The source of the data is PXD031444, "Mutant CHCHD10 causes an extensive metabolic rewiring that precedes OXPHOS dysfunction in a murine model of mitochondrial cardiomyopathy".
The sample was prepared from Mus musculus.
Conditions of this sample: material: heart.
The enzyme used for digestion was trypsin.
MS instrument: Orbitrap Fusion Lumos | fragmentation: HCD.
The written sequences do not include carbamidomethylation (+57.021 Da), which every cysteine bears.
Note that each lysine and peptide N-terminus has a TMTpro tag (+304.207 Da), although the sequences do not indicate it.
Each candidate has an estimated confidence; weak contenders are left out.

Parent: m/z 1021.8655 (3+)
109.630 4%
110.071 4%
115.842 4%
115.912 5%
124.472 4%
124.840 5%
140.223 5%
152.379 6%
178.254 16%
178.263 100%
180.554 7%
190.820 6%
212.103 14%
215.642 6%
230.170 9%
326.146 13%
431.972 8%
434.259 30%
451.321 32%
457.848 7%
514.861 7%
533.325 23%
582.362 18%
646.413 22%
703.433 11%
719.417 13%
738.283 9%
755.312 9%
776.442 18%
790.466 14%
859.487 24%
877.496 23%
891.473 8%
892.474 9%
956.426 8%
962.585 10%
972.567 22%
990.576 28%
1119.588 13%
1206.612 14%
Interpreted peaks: imm(H) 110.071; internal-PN 212.103; internal-PNN 326.146; b1 434.259; y1 451.321; b2 533.325; y2 582.362; b3 646.413; b4 703.433; y3 719.417; internal-PNNWQD 755.312; y4 776.442; b5 790.466; b6-H2O 859.487; b6 877.496; y5 891.473; y5 isotope 892.474; a7 962.585; b7-H2O 972.567; b7 990.576; y7 1119.588; y8 1206.612
First choice: EVLGSSLPNNWQDISLDDGHMK, high
Calculated mass: 3062.5628 Da; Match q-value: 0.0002; Precursor neutral mass: 3062.575 Da